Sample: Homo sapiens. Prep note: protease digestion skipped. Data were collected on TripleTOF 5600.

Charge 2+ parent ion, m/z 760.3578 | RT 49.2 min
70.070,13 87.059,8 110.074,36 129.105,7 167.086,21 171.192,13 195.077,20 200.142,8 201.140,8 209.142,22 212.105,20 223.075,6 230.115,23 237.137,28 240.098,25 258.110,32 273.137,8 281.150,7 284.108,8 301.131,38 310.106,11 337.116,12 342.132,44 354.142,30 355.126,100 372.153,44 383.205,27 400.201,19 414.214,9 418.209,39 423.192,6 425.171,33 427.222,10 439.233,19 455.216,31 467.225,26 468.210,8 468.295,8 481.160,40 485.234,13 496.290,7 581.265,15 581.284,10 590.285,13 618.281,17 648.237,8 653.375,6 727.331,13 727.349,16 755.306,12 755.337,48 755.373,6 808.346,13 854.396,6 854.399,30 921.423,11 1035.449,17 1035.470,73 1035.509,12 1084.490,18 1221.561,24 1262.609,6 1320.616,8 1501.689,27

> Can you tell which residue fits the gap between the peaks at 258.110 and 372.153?
Delta = 114.043; match: asparagine (N) (residue mass 114.043).

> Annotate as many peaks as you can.
y2 +VY 281.150, y3 +H 418.209, y4 +Y 581.265, y8 1035.470, y10 +NL 1262.609, b2 +QE 258.110, b3 +N 372.153, b4 +L 485.234, y3-H2O 400.201, b2-H2O 240.098, b3-H2O 354.142, b3-NH3 355.126, b4-H2O 467.225, b4-NH3 468.210, b7-H2O 808.346, b8-H2O 921.423, b9-H2O 1084.490, b10-H2O 1221.561, b11-H2O 1320.616, a2 230.115, internal HV-CO 209.142, internal HV 237.137, internal YH-CO 273.137, internal YH 301.131, internal PDE 342.132, internal IYH 414.214, internal LPDE 455.216, internal PDEIY 618.281, internal PDEIYH 755.337, imm(H) 110.074

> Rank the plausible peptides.
QENLPDEIYHVY
Match confidence: 0.99

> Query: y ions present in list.
y2, y3, y4, y8 and y10.

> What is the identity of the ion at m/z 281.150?
You are looking at y2 at m/z 281.150, which corresponds to the last 2 residues (VY), charge 1+.

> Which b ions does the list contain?
b2, b3 and b4.